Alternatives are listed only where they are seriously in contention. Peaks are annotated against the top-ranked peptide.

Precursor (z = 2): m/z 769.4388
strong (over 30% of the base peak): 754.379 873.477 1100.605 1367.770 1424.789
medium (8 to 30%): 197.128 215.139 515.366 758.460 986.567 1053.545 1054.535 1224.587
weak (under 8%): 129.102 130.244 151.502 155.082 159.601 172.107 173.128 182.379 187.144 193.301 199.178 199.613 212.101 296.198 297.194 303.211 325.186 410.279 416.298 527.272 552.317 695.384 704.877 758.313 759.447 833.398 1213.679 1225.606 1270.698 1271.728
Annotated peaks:
303.211  y2 +RK
416.298  y3 +I
515.366  y4 +V
758.460  y6 +QD
873.477  y7 +D
986.567  y8 +I
1100.605  y9 +N
1213.679  y10 +L
1270.698  y11 +G
1367.770  y12 +P
1424.789  y13 +G
325.186  b4
552.317  b6 +LN
129.102  y1-H2O
297.194  a4
155.082  internal GP
212.101  internal GPG
Proposed peptides:
#1 LGPGLNIDQDVIRK, probability 0.99
Modifications: none
Precursor error: +0.4 ppm
Intensity explained: 52%
Backbone bonds with an ion: 11 of 13
Residues whose order the peaks leave open: Q9-D10, R13-K14

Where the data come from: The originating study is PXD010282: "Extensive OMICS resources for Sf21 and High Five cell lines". Organisms in this study: Spodoptera frugiperda and Trichoplusia ni. Experimental condition: strain: High Five; material: cells; extract: tryptic peptides, high pH reversed-phase prefractionated; method: MaxQuant Andromeda peak list, HCD FTMS. The digest was prepared with trypsin. These are deconvoluted peaks, so an ion of higher charge, the precursor included, can appear at its 1+ m/z.